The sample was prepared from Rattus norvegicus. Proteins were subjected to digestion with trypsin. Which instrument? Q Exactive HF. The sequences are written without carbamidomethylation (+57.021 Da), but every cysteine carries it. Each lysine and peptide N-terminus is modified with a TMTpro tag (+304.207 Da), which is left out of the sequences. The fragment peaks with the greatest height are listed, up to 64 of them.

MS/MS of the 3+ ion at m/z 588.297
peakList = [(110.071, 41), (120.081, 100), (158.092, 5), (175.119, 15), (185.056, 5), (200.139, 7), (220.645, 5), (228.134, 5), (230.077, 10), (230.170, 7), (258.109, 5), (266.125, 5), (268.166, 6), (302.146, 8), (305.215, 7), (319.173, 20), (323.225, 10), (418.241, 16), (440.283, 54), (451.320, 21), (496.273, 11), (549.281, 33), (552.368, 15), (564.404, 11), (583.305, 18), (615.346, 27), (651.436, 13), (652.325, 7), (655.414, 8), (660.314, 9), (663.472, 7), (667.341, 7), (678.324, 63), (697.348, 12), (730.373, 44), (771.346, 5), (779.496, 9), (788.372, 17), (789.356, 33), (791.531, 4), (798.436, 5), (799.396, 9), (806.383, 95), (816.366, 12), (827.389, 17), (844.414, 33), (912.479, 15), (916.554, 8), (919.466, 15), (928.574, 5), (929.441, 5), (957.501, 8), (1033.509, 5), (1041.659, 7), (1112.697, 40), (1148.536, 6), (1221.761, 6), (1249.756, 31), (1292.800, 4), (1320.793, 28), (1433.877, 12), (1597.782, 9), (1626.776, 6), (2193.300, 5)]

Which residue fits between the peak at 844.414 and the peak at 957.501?
The spacing of 113.087 matches leucine or isoleucine (L/I), whose residue mass is 113.084.

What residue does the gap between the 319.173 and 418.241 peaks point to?
The gap equals 99.068 and corresponds to valine (V), which has a residue mass of 99.068.

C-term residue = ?
That is arginine (R).

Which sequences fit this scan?
FYDNIQEMVGSR 0.99

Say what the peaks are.
y(1): 175.119
y(3): 319.173
y(4): 418.241
y(5): 549.281
y(6): 678.324
y(7): 806.383
y(8): 919.466
y(9): 1033.509
y(10): 1148.536
b(2): 615.346
b(3): 730.373
b(4): 844.414
b(5): 957.501
y(1)-17: 158.092
y(3)-17: 302.146
y(6)-18: 660.314
y(7)-18: 788.372
y(7)-17: 789.356
b(4)-17: 827.389
int NI-28: 200.139
int NI: 228.134
int DN: 230.077
int QE: 258.109
immonium F: 120.081
whole tag: 305.215